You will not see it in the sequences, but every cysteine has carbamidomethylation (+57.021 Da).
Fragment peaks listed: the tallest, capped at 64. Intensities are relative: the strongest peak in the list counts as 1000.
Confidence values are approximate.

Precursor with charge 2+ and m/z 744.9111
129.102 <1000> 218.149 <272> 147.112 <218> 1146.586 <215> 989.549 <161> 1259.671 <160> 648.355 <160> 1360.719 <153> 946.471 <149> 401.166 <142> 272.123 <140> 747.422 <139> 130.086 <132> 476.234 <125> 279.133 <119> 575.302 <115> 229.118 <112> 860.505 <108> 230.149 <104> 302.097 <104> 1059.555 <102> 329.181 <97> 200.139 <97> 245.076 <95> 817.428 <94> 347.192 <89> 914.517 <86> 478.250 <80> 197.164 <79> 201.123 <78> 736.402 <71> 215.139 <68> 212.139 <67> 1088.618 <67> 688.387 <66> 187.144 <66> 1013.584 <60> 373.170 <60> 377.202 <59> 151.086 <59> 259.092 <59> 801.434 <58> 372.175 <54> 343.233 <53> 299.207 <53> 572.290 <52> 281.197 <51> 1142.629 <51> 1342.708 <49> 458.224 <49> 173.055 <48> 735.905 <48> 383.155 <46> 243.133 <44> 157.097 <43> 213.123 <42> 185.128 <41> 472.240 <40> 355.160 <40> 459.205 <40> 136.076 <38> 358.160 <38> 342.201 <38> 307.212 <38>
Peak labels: 147.112 is y1 +K | 218.149 is y2 +A | 347.192 is y3 +E | 476.234 is y4 +E | 575.302 is y5 +V | 688.387 is y6 +I | 817.428 is y7 +E | 946.471 is y8 +E | 1059.555 is y9 +L | 1146.586 is y10 +S | 1259.671 is y11 +L | 1360.719 is y12 +T | 230.149 is b2 +KT | 343.233 is b3 +L | 801.434 is b7 | 914.517 is b8 +I | 1013.584 is b9 +V | 1142.629 is b10 +E | 1342.708 is b12 +EA | 129.102 is y1-H2O | 130.086 is y1-NH3 | 200.139 is y2-H2O | 201.123 is y2-NH3 | 329.181 is y3-H2O | 458.224 is y4-H2O | 459.205 is y4-NH3 | 212.139 is b2-H2O | 213.123 is b2-NH3 | 735.905 is parent-H2O(2+) | 736.402 is parent-NH3(2+) | 187.144 is internal TL-CO | 215.139 is internal TL | 229.118 is internal VE | 243.133 is internal LE | 259.092 is internal EE | 342.201 is internal EIV | 358.160 is internal VEE | 372.175 is internal LEE
Sequence: KTLSLEEIVEEAK [99%]
Modified residues: none; Elemental formula: C65H113N15O24; Calculated mass: 1487.8083 Da; Precursor error: -0.4 ppm; Explained intensity: 68%; Cleavages seen: 12 of 12; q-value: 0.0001; Protein: Biotin and thiamin synthesis associated (Cthe_0654, A3DD60); Position in protein: 108-120; Species: Acetivibrio thermocellus; Residues the ladder does not order: none

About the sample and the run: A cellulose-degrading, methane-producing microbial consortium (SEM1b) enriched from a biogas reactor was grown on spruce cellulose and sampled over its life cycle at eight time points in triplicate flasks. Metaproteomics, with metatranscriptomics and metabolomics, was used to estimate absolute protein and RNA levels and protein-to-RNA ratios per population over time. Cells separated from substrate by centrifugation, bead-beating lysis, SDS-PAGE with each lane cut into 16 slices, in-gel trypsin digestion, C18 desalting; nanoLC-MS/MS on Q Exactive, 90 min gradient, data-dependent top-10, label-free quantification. Recorded for this sample: organism: SEM1b microbial consortium (Ruminiclostridium thermocellum, Coprothermobacter proteolyticus, Methanothermobacter thermautotrophicus and others); material: cells from culture; medium: spruce cellulose medium; time: 18 h. The digesting enzyme was trypsin. MS2 spectra: HCD, acquired on Q Exactive.